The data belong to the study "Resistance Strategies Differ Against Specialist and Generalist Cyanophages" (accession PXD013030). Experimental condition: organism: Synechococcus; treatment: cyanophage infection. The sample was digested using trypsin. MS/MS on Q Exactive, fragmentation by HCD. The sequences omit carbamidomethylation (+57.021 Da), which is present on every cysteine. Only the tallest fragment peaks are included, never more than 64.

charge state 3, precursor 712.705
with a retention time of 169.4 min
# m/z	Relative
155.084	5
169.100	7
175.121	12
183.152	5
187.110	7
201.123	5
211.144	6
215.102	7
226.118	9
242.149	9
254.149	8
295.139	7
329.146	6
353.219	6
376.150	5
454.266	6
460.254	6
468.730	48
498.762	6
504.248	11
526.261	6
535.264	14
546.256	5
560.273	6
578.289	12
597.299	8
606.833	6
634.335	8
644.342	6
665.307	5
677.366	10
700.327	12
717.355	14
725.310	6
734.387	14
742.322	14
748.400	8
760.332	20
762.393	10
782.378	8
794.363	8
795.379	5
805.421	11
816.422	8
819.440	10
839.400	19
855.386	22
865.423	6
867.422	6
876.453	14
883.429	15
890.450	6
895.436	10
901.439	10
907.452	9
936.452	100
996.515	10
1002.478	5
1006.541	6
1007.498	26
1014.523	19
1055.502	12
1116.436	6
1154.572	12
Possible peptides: not identified